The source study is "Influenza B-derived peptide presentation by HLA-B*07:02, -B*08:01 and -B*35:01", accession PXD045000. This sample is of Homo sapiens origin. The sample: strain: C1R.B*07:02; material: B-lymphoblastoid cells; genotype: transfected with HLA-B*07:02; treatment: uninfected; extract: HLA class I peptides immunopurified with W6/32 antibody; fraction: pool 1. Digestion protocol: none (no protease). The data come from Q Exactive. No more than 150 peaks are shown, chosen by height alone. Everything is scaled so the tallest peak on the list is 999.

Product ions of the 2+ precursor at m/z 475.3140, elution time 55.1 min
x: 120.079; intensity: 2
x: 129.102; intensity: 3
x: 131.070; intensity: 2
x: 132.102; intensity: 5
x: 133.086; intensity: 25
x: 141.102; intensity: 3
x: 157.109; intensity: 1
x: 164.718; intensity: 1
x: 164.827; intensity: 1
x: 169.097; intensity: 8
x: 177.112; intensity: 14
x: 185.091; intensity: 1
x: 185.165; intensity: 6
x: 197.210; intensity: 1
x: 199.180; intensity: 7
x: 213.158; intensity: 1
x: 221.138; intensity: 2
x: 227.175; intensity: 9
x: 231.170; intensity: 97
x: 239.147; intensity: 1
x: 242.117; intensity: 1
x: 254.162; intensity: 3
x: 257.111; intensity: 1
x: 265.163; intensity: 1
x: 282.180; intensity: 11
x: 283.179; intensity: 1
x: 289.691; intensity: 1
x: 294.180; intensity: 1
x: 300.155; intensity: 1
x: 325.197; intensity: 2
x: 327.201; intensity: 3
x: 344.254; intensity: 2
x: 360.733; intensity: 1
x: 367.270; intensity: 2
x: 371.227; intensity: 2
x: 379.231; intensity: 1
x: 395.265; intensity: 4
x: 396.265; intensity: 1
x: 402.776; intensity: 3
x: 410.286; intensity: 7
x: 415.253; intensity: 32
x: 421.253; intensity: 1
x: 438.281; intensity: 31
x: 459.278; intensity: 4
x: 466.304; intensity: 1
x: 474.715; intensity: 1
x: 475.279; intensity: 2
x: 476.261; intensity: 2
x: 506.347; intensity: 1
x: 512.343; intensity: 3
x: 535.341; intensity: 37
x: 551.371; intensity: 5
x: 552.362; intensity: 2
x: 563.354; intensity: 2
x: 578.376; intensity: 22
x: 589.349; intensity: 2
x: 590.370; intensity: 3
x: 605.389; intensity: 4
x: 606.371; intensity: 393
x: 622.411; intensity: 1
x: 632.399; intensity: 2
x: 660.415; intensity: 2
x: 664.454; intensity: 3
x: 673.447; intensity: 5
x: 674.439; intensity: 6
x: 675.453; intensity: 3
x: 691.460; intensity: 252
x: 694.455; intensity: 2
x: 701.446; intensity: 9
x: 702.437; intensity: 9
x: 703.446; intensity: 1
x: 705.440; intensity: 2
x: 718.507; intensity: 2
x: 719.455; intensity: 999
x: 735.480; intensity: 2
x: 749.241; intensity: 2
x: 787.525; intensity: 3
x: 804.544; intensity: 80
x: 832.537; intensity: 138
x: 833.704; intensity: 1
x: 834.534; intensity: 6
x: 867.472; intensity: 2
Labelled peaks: y2 +LV 231.17; y3 +L 344.25; y5 +PA 512.34; b2 +RP 254.16; b3 +A 325.20; b4 +L 438.28; b6 +PA 606.37; b7 +L 719.46; b8 +L 832.54; y2-18 213.16; b4-17 421.25; b6-17 589.35; b7-18 701.45; a4 410.29; a6 578.38; a7 691.46; a8 804.54; p-18(2+) 466.30; internal-PA-28 141.10; internal-PA 169.10; internal-LL-28 199.18; internal-LL 227.18; internal-PAL 282.18; internal-PALP 379.23; internal-LPAL 395.27; internal-PALPAL 563.35; internal-LPAL+i 396.27
Sequence: RPALPALLV
Conf.: almost certain
Monoisotopic mass: 948.6120 Da
Explained intensity: 90%
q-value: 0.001
Organism: Homo sapiens